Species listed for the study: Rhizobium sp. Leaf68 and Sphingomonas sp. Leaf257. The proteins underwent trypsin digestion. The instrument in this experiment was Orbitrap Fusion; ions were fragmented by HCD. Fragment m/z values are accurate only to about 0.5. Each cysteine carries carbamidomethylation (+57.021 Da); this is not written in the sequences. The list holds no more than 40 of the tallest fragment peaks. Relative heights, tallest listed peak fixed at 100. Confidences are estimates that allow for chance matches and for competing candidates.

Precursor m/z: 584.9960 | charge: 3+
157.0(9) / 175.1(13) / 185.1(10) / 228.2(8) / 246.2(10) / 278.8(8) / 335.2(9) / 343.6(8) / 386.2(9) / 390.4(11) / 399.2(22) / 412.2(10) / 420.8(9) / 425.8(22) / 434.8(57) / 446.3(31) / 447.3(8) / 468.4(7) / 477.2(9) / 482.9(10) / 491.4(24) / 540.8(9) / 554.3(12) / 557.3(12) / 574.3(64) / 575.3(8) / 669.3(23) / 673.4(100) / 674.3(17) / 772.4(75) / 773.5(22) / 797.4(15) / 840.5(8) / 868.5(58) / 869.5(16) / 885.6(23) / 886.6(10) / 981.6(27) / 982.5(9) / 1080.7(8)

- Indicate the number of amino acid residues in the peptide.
  It has 16 residues.

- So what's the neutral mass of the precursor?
  1751.966 Da, obtained as 3 × (m/z − 1.00728).

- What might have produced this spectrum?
  TRQPADQALVVQSLAR [99%]

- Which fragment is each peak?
  157.0 y(1)-H2O, 175.1 y(1), 228.2 y(2)-H2O, 246.2 y(2), 278.8 y(5)-H2O++, 335.2 b(6)++, 386.2 b(3), 399.2 b(7)++, 425.8 b(8)-H2O++, 434.8 b(8)++, 446.3 y(4), 447.3 y(4) 13C, 491.4 b(9)++, 540.8 b(10)++, 554.3 b(5), 557.3 y(5)-NH3, 574.3 y(5), 575.3 y(5) 13C, 669.3 b(6), 673.4 y(6), 674.3 y(6) 13C, 772.4 y(7), 773.5 y(7) 13C, 797.4 b(7), 868.5 b(8), 869.5 b(8) 13C, 885.6 y(8), 886.6 y(8) 13C, 981.6 b(9), 982.5 b(9) 13C, 1080.7 b(10)

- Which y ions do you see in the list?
  y1, y2, y4, y5, y6, y7 and y8.

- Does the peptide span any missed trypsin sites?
  The count is 1, after R2.